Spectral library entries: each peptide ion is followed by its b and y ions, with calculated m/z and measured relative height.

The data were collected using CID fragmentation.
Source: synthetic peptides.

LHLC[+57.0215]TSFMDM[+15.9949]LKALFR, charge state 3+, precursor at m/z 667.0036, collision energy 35
218.139|1 [y3++]
251.150|14 [b2]
313.160|1 [b5++]
322.187|1 [y2]
364.234|7 [b3]
374.247|1 [y6++]
430.210|1 [b7++]
435.271|1 [y3]
447.765|3 [y7++]
505.279|1 [y8++]
506.309|4 [y4]
524.265|3 [b4]
553.244|6 [b9++]
570.799|4 [y9++]
625.313|6 [b5]
626.762|2 [b10++]
634.404|12 [y5]
644.333|8 [y10++]
683.304|1 [b11++]
687.849|3 [y11++]
712.345|34 [b6]
738.373|5 [y12++]
747.351|3 [b12++]
747.488|3 [y6]
782.870|2 [b13++]
818.388|33 [y13++]
839.412|1 [b14++]
859.413|2 [b7]
874.930|100 [y14++]
894.523|1 [y7]
912.946|2 [b15++]
943.460|5 [y15++]
990.454|1 [b8]
1009.550|1 [y8]
1105.480|2 [b9]
1140.590|1 [y9]
1252.516|1 [b10]
1287.659|1 [y10]
1365.600|1 [b11]
1475.739|1 [y12]

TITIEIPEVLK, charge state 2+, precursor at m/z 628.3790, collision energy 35
215.139|17 [b2]
260.197|2 [y2]
293.184|1 [y5++]
316.187|11 [b3]
359.265|1 [y3]
414.247|1 [y7++]
429.271|7 [b4]
470.789|1 [y8++]
488.308|1 [y4]
521.313|43 [y9++]
558.313|13 [b5]
577.855|1 [y10++]
585.361|44 [y5]
671.397|11 [b6]
698.445|38 [y6]
768.450|1 [b7]
827.487|84 [y7]
897.493|1 [b8]
940.571|26 [y8]
996.561|3 [b9]
1041.619|100 [y9]
1109.645|3 [b10]
1154.703|1 [y10]

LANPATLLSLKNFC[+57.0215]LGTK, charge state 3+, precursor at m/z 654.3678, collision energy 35
185.128|1 [b2]
248.160|1 [y2]
289.652|1 [y5++]
299.171|5 [b3]
305.182|1 [y3]
363.186|1 [y6++]
396.224|1 [b4]
418.266|1 [y4]
420.208|1 [y7++]
467.261|1 [b5]
484.255|1 [y8++]
540.797|1 [y9++]
561.848|2 [b11++]
568.309|1 [b6]
578.297|1 [y5]
584.313|2 [y10++]
618.869|1 [b12++]
640.855|2 [y11++]
681.393|1 [b7]
692.403|1 [b13++]
697.397|2 [y12++]
725.365|1 [y6]
747.921|2 [y13++]
772.419|1 [b14++]
783.440|5 [y14++]
794.477|1 [b8]
828.961|1 [b15++]
831.966|89 [y15++]
839.408|1 [y7]
857.471|1 [b16++]
881.509|1 [b9]
888.987|100 [y16++]
907.995|1 [b17++]
924.506|17 [y17++]
967.503|1 [y8]
994.593|1 [b10]
1080.587|1 [y9]
1122.688|1 [b11]
1167.619|1 [y10]
1280.703|1 [y11]
1383.799|1 [b13]
1393.787|1 [y12]
1494.835|1 [y13]
1713.936|1 [b16]

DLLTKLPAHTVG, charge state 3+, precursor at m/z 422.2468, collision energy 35
175.108|1 [y2]
207.111|1 [y4++]
229.118|22 [b2]
276.155|1 [y3]
286.176|1 [b5++]
291.156|19 [y6++]
342.202|12 [b3]
342.718|12 [b6++]
347.698|3 [y7++]
391.245|3 [b7++]
411.745|3 [y8++]
413.214|17 [y4]
426.763|1 [b8++]
443.250|1 [b4]
462.269|27 [y9++]
484.251|2 [y5]
495.293|1 [b9++]
518.811|100 [y10++]
571.345|5 [b5]
575.353|1 [y11++]
581.304|19 [y6]
595.351|5 [b11++]
684.429|4 [b6]
694.388|1 [y7]
781.482|1 [b7]
822.483|1 [y8]
923.531|1 [y9]

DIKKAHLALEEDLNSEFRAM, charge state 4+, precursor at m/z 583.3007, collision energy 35
179.110|1 [b3++]
186.120|1 [b5+++]
189.102|1 [y3++]
221.095|5 [y2]
229.118|7 [b2]
243.158|5 [b4++]
262.636|1 [y4++]
269.501|1 [b7+++]
293.180|1 [b8+++]
327.157|2 [y5++]
347.206|2 [b6++]
357.213|5 [b3]
370.673|10 [y6++]
377.197|12 [y3]
403.748|5 [b7++]
427.695|18 [y7++]
439.266|5 [b8++]
455.245|18 [b12+++]
484.237|11 [y8++]
485.308|7 [b4]
492.940|21 [b13+++]
495.808|13 [b9++]
524.265|65 [y4]
530.954|66 [b14+++]
556.345|32 [b5]
560.330|59 [b10++]
592.286|5 [y15+++]
602.979|18 [b16+++]
606.272|4 [y10++]
615.965|3 [y16+++]
652.002|15 [b17+++]
653.308|28 [y5]
658.663|4 [y17+++]
682.364|100 [b12++]
693.404|13 [b6]
701.362|10 [y18+++]
727.335|51 [y12++]
727.715|51 [b19+++]
738.906|78 [b13++]
739.056|78 [y19+++]
740.340|47 [y6]
762.854|10 [y13++]
795.928|52 [b14++]
806.488|3 [b7]
819.396|5 [y14++]
839.444|14 [b15++]
854.383|10 [y7]
877.525|1 [b8]
903.965|7 [b16++]
923.444|2 [y16++]
967.467|1 [y8]
977.499|1 [b17++]
987.491|1 [y17++]
990.609|1 [b9]
1051.539|1 [y18++]
1055.550|1 [b18++]
1082.494|1 [y9]
1108.081|1 [y19++]
1119.652|1 [b10]

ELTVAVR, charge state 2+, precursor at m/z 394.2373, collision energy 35
175.119|31 [y1]
222.650|1 [y4++]
243.134|5 [b2]
273.174|15 [y5++]
274.187|26 [y2]
329.716|1 [y6++]
344.182|3 [b3]
345.224|100 [y3]
443.250|1 [b4]
444.293|15 [y4]
514.287|1 [b5]
545.341|18 [y5]
613.356|1 [b6]
658.425|1 [y6]

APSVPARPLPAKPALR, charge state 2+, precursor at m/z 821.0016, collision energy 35
256.129|3 [b3]
288.203|3 [y2]
355.198|8 [b4]
359.240|2 [y3]
445.266|1 [b9++]
452.250|1 [b5]
456.293|15 [y4]
481.811|2 [y9++]
523.287|1 [b6]
584.388|7 [y5]
593.359|3 [b12++]
641.885|4 [b13++]
643.906|21 [y12++]
655.425|4 [y6]
677.404|1 [b14++]
679.389|23 [b7]
693.441|17 [y13++]
733.946|5 [b15++]
736.957|38 [y14++]
752.478|24 [y7]
776.441|10 [b8]
785.483|10 [y15++]
865.562|3 [y8]
889.525|15 [b9]
962.615|100 [y9]
986.578|1 [b10]
1057.615|10 [b11]
1118.716|2 [y10]
1185.710|58 [b12]
1189.753|1 [y11]
1282.763|1 [b13]
1286.806|4 [y12]
1353.800|4 [b14]
1385.874|1 [y13]
1466.884|39 [b15]

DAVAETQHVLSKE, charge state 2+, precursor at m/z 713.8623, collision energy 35
276.155|14 [y2]
286.140|18 [b3]
357.177|9 [b4]
363.187|35 [y3]
420.732|1 [y7++]
471.256|3 [y8++]
476.230|41 [b9++]
476.271|41 [y4]
486.219|8 [b5]
532.772|1 [b10++]
535.777|5 [y9++]
571.296|54 [y10++]
575.340|19 [y5]
576.288|6 [b11++]
587.267|6 [b6]
620.830|46 [y11++]
640.336|6 [b12++]
656.349|45 [y12++]
840.457|12 [y7]
852.385|24 [b8]
941.505|49 [y8]
951.453|69 [b9]
1064.537|100 [b10]
1070.548|33 [y9]
1141.585|50 [y10]
1151.569|32 [b11]
1240.653|3 [y11]
1279.664|2 [b12]

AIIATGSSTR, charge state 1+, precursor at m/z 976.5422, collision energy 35
276.167|8 [y2]
298.213|29 [b3]
363.199|29 [y3]
369.250|46 [b4]
450.231|32 [y4]
470.297|41 [b5]
507.252|85 [y5]
527.319|31 [b6]
608.300|81 [y6]
614.351|42 [b7]
679.337|100 [y7]
701.383|28 [b8]
792.421|69 [y8]
802.430|26 [b9]
905.505|39 [y9]

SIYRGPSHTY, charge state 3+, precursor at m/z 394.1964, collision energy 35
201.123|53 [b2]
210.598|1 [y3++]
254.114|1 [y4++]
283.129|9 [y2]
289.158|1 [b5++]
331.151|1 [y6++]
337.685|1 [b6++]
364.187|1 [b3]
381.201|1 [b7++]
409.201|6 [y7++]
449.730|3 [b8++]
490.733|100 [y8++]
500.254|7 [b9++]
507.220|1 [y4]
520.288|1 [b4]
547.275|11 [y9++]
577.309|1 [b5]
604.273|1 [y5]
661.294|2 [y6]
674.362|1 [b6]
761.394|1 [b7]
817.395|1 [y7]
898.453|1 [b8]

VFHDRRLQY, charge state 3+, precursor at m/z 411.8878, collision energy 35
182.081|23 [y1]
247.144|9 [b2]
250.119|1 [b4++]
290.166|2 [y4++]
310.140|7 [y2]
328.169|4 [b5++]
368.217|14 [y5++]
384.203|9 [b3]
423.224|1 [y3]
462.762|5 [b7++]
494.260|100 [y7++]
499.230|3 [b4]
526.791|22 [b8++]
567.794|44 [y8++]
655.331|1 [b5]
735.426|1 [y5]

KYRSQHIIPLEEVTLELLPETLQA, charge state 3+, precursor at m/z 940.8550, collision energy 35
292.166|1 [b2]
331.198|1 [y3]
332.182|1 [b5++]
400.712|1 [b6++]
432.245|1 [y4]
457.254|4 [b7++]
513.796|11 [b8++]
535.299|1 [b4]
561.288|1 [y5]
562.322|1 [b9++]
618.864|1 [b10++]
658.341|16 [y6]
663.357|1 [b5]
683.385|3 [b11++]
747.907|2 [b12++]
771.425|4 [y7]
797.441|7 [b13++]
800.416|1 [b6]
847.965|4 [b14++]
884.509|2 [y8]
904.507|10 [b15++]
913.500|5 [b7]
969.028|7 [b16++]
1013.551|2 [y9]
1025.570|19 [b17++]
1026.584|8 [b8]
1079.604|1 [y19++]
1082.112|100 [b18++]
1123.637|1 [b9]
1126.635|1 [y10]
1130.639|1 [b19++]
1143.633|1 [y20++]
1195.160|12 [b20++]
1227.683|1 [y11]
1236.721|9 [b10]
1245.684|14 [b21++]
1265.200|1 [y22++]
1302.226|51 [b22++]
1326.751|1 [y12]
1346.731|1 [y23++]
1365.764|1 [b11]
1366.255|1 [b23++]
1455.794|1 [y13]
1494.806|1 [b12]
1584.837|1 [y14]
1593.875|1 [b13]
1694.922|1 [b14]
1697.921|1 [y15]
1794.974|3 [y16]
1908.058|1 [y17]